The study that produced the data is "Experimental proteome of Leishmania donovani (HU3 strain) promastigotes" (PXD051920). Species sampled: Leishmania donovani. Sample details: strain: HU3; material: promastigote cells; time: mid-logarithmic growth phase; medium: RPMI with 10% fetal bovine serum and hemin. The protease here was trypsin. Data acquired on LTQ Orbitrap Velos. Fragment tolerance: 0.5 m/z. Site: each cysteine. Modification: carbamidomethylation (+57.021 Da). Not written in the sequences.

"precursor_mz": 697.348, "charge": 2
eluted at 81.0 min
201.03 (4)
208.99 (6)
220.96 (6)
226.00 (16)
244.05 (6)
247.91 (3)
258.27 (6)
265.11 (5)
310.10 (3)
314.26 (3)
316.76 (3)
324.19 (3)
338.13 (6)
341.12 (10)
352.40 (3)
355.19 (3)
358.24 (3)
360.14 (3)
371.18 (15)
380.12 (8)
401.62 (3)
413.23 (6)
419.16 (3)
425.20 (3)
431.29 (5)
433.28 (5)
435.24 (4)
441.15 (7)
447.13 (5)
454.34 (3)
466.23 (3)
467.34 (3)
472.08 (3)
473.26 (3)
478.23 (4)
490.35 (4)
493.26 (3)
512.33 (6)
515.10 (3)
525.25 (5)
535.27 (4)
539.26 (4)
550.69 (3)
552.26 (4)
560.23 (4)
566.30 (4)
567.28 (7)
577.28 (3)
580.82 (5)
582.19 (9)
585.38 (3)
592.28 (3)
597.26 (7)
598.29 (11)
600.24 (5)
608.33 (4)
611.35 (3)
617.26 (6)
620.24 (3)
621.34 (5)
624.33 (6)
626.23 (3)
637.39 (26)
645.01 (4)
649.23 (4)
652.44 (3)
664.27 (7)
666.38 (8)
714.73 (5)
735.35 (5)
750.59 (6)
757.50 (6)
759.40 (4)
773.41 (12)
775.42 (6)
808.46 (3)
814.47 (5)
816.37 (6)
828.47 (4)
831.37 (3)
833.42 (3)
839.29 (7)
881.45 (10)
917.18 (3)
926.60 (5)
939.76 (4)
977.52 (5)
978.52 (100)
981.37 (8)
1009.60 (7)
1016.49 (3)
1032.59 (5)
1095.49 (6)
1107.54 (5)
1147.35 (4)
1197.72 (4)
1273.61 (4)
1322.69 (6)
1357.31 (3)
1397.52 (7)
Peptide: GDDKPMIAVQ[Deamidated]YR [95%]
PTMs: deamidation on Q10
Chemical formula: C60H96N16O20S
Intensity explained: 26%
Backbone bonds with an ion: 6 of 11
Precursor neutral mass: 1392.681 Da
Ion assignments: 978.52 [y_8], 637.39 [y_5], 881.45 [y_7], 338.13 [y_2], 757.50 [b_7], 828.47 [b_8], 566.30 [y_4], 467.34 [y_3], 626.23 [b_6-H2O]